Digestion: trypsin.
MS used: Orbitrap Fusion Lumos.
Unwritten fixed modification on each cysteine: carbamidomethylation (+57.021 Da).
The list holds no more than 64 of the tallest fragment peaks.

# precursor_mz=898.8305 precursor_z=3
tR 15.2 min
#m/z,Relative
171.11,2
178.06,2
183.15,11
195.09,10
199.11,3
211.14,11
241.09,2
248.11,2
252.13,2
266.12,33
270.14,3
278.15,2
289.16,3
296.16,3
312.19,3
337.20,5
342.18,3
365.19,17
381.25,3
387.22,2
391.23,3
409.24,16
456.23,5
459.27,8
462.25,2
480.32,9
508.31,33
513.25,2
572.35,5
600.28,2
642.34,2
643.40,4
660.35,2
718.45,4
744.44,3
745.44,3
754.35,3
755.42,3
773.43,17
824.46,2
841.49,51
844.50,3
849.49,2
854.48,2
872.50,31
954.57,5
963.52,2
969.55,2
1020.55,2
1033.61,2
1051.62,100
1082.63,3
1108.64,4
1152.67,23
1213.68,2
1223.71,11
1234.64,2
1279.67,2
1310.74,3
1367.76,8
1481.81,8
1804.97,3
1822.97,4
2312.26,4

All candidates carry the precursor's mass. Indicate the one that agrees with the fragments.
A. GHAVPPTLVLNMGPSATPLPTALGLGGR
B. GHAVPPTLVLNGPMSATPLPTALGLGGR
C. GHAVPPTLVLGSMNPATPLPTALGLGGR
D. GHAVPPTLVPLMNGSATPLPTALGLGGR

Answer: D

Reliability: high
Explained peaks: int. AV (171.11), int. PL-CO (183.15), b2 (195.09), int. PT (199.11), int. PL (211.14), b3-H2O (248.11), b3 (266.12), int. PPT-H2O (278.15), y3 (289.16), int. PPT (296.16), int. PTL (312.19), a4 (337.20), int. PLM (342.18), b4 (365.19), b8²⁺ (387.22), int. PPTL (409.24), int. PLMN (456.23), y5 (459.27), b5 (462.25), int. PPTLV (508.31), int. PLMNG (513.25), y6 (572.35), int. PLMNGS (600.28), b7-H2O (642.34), b7 (660.35), a8 (745.44), b8-H2O (755.42), b8 (773.43), y9-NH3 (824.46), y9 (841.49), a9 (844.50), b9-H2O (854.48), b9 (872.50), y10 (954.57), b10 (969.55), y11-H2O (1033.61), y11 (1051.62), b11 (1082.63), y12 (1152.67), b12 (1213.68), y13 (1223.71), y14 (1310.74), y15 (1367.76), y16 (1481.81), y19-H2O (1804.97), y19 (1822.97), y24-H2O (2312.26)